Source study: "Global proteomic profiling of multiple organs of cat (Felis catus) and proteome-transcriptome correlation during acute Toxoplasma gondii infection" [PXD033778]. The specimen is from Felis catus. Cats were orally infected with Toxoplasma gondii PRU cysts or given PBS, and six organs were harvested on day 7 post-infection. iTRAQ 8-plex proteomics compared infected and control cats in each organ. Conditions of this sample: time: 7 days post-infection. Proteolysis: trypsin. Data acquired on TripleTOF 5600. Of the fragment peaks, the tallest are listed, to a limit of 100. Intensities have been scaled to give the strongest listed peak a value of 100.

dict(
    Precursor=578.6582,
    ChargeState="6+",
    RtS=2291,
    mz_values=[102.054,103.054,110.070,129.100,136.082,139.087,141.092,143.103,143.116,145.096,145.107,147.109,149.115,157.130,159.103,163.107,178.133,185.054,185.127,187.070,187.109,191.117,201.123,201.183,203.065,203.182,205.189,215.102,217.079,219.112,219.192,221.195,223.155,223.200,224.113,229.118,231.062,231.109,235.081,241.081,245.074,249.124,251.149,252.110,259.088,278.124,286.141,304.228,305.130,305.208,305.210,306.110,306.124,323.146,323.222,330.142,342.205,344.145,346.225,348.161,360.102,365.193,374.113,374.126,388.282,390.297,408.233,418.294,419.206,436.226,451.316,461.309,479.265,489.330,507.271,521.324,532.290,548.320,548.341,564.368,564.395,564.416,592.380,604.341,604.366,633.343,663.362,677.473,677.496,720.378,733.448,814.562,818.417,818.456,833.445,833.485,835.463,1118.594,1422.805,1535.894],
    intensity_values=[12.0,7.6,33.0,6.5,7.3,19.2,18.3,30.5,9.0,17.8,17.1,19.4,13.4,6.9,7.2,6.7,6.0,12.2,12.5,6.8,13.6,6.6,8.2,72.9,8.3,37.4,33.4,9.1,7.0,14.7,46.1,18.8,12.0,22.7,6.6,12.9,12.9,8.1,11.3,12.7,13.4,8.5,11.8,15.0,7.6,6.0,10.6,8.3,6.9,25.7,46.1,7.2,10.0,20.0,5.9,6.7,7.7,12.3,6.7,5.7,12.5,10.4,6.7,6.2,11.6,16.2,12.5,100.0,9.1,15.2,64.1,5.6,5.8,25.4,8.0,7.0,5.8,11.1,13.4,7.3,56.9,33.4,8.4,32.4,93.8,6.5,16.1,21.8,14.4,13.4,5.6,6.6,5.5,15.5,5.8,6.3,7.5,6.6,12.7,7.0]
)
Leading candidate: (itraq8)-LADVDK(itraq8)DGLLDDEEFALANHLIK(itraq8) [0.90]
PTMs: an iTRAQ 8-plex tag on the N-terminus, an iTRAQ 8-plex tag on K6 and an iTRAQ 8-plex tag on K23 | Chemical formula: C134[13C]21H252N37[15N]3O48 | Share of listed intensity explained: 35% | Bonds covered: 10 of 22 | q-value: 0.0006 | Species: Felis catus | Neutral mass: 3465.906 Da | Stretches of unproven order: V4-D5, K6-G8, L10-F15, A16-H20
Identified fragments:
- imm. E, 102.05
- imm. H, 110.07
- internal ADV, 286.14
- internal ANH, 323.15
- internal LLD, 342.21
- internal LDD, 344.15
- internal DDE, 360.10
- internal NHL, 365.19
- a1+, 390.30
- b1+, 418.29
- y1+, 451.32
- b2+, 489.33
- y7-NH3++, 548.34
- y2+, 564.40
- y8++, 592.38
- b3+, 604.37
- internal DK(itraq8)D, 663.36
- y3+, 677.50
- b5+, 818.46
- b8+, 1422.81
- b9+, 1535.89